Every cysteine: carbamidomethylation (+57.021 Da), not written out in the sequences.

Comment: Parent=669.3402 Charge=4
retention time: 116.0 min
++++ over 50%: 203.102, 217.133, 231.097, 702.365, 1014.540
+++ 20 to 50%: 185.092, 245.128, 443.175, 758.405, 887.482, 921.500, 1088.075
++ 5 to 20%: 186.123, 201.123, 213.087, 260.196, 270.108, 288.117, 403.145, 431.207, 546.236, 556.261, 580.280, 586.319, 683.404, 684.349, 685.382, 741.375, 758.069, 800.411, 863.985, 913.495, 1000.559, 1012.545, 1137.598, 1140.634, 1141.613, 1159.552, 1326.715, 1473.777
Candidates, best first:
  TEGDPFWDTIRDQILGKPSEEIK (confidence 99%)
Modifications: none
Theoretical neutral mass: 2673.3286 Da
Error: +1.2 ppm
Share of listed intensity explained: 79%
Cleavages seen: 11 of 22
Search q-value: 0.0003
Measured neutral mass: 2673.332 Da
Stretches of unproven order: T1-E2, T9-I14, G16-K17, P18-E21, I22-K23
Ion assignments:
  260.20 y2
  702.37 y6
  887.48 y8
  1000.56 y9
  863.99 y15(2+)
  921.50 y16(2+)
  1014.54 y17(2+)
  1088.08 y18(2+)
  758.07 y19(3+)
  231.10 b2
  288.12 b3
  403.15 b4
  684.35 y6-18
  213.09 b2-18
  270.11 b3-18
  203.10 a2
  185.09 int PS
  186.12 int GK
  217.13 int PF-28
  245.13 int PF
  431.21 int PFW
  443.18 int PSEE
  546.24 int DPFW
  556.26 int PSEEI

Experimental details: The sample: organism: human gut metagenome; material: feces. The digest was prepared with trypsin. The experiment used Q Exactive HF as its mass spectrometer.